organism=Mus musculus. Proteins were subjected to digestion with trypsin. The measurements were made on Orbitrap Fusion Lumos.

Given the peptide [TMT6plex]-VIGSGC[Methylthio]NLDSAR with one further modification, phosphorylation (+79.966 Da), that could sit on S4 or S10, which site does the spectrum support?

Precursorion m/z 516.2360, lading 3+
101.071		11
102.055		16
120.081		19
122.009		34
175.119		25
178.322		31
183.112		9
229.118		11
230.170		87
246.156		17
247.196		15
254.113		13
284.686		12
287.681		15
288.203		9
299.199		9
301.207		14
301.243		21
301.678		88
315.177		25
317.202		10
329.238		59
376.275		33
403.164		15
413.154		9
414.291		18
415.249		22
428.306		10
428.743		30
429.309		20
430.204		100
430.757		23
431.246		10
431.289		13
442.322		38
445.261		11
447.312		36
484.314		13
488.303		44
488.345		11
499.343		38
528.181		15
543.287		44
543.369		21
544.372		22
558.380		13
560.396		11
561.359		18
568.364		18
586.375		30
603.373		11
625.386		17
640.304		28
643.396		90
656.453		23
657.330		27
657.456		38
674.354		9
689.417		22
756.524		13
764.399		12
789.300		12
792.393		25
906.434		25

S10 bears the modification, and the peptide is [TMT6plex]-VIGSGC[Methylthio]NLDS[Phospho]AR. ion(s): b4 at 586.375, b5 at 643.396 and b6 at 792.393 | fits: S10 | does not fit: S4.

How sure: 99%
Ion assignments: y1 at 175.119 | tag ion at 230.170 | y2 at 246.156 | a1 at 301.243 | y3-H3PO4 at 315.177 | b1 at 329.238 | y3 at 413.154 | y4-H3PO4 at 430.204 | b2 at 442.322 | b3 at 499.343 | y4 at 528.181 | y5-H3PO4 at 543.287 | a4 at 558.380 | b4-H2O at 568.364 | b4 at 586.375 | b5-H2O at 625.386 | b5 at 643.396 | y6-H3PO4 at 657.330 | a6 at 764.399 | b6 at 792.393 | b7 at 906.434